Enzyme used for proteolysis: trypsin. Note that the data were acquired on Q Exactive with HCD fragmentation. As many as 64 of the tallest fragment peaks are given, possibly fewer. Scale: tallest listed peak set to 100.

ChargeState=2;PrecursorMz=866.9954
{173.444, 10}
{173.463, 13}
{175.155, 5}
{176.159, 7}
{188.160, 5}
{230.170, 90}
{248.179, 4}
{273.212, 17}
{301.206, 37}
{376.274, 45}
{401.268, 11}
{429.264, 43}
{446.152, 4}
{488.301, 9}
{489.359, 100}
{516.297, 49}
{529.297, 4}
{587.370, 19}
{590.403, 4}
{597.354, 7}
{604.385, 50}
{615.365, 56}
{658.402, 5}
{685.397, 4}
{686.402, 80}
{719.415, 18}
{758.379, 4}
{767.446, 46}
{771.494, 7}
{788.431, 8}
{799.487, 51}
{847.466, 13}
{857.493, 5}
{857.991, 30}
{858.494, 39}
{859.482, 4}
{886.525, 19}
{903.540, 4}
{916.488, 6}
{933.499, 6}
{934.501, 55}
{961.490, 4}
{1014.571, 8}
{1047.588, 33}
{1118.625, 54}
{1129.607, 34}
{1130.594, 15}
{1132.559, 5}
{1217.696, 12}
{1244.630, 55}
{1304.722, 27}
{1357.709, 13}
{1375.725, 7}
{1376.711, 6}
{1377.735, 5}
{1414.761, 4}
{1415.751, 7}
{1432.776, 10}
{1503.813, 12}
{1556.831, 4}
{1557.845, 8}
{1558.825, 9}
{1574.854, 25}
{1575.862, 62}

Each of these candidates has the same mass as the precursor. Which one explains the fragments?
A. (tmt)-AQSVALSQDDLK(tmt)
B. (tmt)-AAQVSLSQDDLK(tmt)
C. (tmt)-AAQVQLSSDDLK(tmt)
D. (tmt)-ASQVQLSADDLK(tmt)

A; (tmt)-AQSVALSQDDLK(tmt).

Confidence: near certain
Matched peaks:
- 230.170: tag ion
- 273.212: a1
- 301.206: b1
- 376.274: y1
- 401.268: a2
- 429.264: b2
- 446.152: internal SQDD
- 488.301: a3
- 489.359: y2
- 516.297: b3
- 587.370: a4
- 597.354: b4-H2O
- 604.385: y3
- 615.365: b4
- 658.402: a5
- 686.402: b5
- 719.415: y4
- 771.494: a6
- 799.487: b6
- 847.466: y5
- 857.991: precursor-H2O++
- 858.494: precursor-H2O++ iso1
- 886.525: b7
- 916.488: y6-H2O
- 934.501: y6
- 1014.571: b8
- 1047.588: y7
- 1118.625: y8
- 1129.607: b9
- 1217.696: y9
- 1244.630: b10
- 1304.722: y10
- 1357.709: b11
- 1414.761: y11-H2O
- 1415.751: y11-NH3
- 1432.776: y11